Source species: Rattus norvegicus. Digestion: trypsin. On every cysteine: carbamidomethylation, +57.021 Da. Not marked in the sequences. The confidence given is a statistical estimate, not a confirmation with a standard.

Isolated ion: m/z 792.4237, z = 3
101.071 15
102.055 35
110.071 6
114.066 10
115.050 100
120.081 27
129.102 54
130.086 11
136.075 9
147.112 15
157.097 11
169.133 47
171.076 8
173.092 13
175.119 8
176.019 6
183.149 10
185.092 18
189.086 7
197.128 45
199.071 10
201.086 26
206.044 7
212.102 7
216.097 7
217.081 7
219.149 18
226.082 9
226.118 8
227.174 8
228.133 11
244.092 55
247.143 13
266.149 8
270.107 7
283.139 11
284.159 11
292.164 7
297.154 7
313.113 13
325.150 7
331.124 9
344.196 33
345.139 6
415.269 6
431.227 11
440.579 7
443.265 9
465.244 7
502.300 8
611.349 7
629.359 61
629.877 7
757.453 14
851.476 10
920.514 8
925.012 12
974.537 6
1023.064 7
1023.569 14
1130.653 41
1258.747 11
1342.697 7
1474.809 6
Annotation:
mz,ion
147.112,y1
629.359,y6
757.453,y7
920.514,y8
1130.653,y10
1258.747,y11
629.877,y11(2+)
1474.809,y13
851.476,y15(2+)
925.012,y16(2+)
974.537,y17(2+)
1023.064,y18(2+)
115.050,b1
244.092,b2
331.124,b3
129.102,y1-H2O
130.086,y1-NH3
611.349,y6-H2O
226.082,b2-H2O
313.113,b3-H2O
216.097,a2
157.097,SP-CO internal
169.133,PV-CO internal
185.092,SP internal
189.086,ES-CO internal
197.128,PV internal
199.071,ES-H2O internal
217.081,ES internal
219.149,VF-CO internal
228.133,VQ internal
247.143,VF internal
266.149,SPV-H2O internal
283.139,PGQ internal
284.159,SPV internal
292.164,YK internal
344.196,PVF internal
345.139,QTD internal
431.227,SPVF internal
443.265,PVFV internal
502.300,KPIY internal
101.071,Imm-Q
102.055,Imm-E
120.081,Imm-F
136.075,Imm-Y
1023.569,y18(2+) iso1
Candidate: [Carbamyl]-AESPVFVQTDKPIYKPGQTVK
Posterior probability: 0.80
Runners-up: none
Neutral mass: 2374.249 Da